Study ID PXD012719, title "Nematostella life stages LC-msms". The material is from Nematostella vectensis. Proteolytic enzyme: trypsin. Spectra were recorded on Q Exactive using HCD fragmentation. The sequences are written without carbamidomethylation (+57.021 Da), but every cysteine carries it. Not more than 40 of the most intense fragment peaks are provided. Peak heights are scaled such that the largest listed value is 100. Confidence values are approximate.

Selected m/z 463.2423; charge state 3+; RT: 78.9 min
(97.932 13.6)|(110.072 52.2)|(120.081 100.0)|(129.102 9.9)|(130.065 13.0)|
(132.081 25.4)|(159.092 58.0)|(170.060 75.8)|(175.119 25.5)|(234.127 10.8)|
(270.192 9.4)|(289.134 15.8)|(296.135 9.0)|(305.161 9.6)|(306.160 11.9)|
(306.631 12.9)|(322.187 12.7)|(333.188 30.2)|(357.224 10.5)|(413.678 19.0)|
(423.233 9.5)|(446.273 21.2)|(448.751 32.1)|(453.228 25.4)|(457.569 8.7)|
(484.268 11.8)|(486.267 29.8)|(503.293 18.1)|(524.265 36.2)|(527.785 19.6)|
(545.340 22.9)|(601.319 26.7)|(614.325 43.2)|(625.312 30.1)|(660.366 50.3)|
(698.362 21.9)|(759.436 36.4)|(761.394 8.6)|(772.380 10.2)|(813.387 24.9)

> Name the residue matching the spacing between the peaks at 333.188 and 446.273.
Gap of 113.085 observed, consistent with residue mass 113.084 for leucine or isoleucine (L/I).

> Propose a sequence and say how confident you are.
WFSAHVDVIGTR
Chance of being right: 99%
Not ruled out: -

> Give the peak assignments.
imm H (110.072); imm F (120.081); imm W (159.092); y1 (175.119); internal SAH (296.135); a2 (306.160); y3 (333.188); y4 (446.273); y8^2 (448.751); precursor-NH3^3 (457.569); y9^2 (484.268); y10^2 (527.785); y5 (545.340); y11^2 (601.319); y6 (660.366); y7 (759.436)

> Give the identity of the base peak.
m/z 120.081 is due to imm F, that is, the immonium ion of phenylalanine.

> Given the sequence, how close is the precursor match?
Calc. m/z 463.2421, error +0.5 ppm.